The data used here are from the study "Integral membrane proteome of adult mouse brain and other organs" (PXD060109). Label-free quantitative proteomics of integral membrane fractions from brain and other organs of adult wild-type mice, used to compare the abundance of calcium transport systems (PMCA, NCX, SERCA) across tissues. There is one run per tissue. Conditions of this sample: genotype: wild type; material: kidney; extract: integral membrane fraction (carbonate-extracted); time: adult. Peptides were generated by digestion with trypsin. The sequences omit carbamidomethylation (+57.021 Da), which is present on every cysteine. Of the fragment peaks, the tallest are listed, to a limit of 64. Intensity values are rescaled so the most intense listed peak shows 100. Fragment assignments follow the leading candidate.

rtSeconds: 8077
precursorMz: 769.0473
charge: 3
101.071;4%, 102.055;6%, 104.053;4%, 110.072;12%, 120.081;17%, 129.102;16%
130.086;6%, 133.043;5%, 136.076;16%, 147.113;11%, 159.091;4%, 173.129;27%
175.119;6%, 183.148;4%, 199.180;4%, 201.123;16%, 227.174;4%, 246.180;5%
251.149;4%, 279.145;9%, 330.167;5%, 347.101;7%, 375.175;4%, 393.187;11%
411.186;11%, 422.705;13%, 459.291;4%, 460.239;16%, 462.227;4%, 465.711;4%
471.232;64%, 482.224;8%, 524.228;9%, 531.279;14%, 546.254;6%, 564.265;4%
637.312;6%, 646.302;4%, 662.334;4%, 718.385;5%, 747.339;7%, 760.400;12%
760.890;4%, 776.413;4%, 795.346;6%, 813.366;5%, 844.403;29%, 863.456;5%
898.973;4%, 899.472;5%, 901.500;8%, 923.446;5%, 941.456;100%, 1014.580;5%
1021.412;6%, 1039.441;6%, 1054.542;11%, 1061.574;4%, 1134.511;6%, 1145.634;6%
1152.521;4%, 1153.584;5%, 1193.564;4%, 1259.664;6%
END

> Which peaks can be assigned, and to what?
E immonium = 102.06, F immonium = 120.08, y1-H2O = 129.10, y1-NH3 = 130.09, C(cam) immonium = 133.04, y1 = 147.11, a2 = 173.13, b2 = 201.12, b3 = 330.17, int PPTD = 411.19, y8++ = 422.71, y4 = 460.24, y9-H2O++ = 462.23, y9++ = 471.23, int PPTDA = 482.22, y5 = 531.28, b5-H2O = 546.25, b5 = 564.27, y6 = 646.30, y8 = 844.40, y9-H2O = 923.45, y9 = 941.46, b9 = 1039.44, y10 = 1054.54, b10-H2O = 1134.51, b10 = 1152.52

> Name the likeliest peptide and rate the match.
SLESFLDCSLVLPPTDAPSEK
Est. probability: 99%